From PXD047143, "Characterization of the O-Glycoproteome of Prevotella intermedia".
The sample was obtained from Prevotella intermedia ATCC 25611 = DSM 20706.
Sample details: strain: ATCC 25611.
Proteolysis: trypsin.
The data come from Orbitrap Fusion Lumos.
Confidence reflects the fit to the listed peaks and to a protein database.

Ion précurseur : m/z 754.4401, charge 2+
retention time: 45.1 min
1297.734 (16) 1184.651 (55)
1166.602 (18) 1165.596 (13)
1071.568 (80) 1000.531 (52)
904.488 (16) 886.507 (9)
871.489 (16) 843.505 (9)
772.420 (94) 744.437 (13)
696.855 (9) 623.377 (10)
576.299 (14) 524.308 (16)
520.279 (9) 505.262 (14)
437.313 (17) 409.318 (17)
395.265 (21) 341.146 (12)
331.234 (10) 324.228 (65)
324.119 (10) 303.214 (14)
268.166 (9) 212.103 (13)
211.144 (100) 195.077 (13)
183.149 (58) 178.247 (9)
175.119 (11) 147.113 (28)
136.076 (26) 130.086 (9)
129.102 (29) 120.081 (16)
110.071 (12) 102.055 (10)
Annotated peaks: none
Best candidate: unidentified
Precursor neutral mass: 1506.866 Da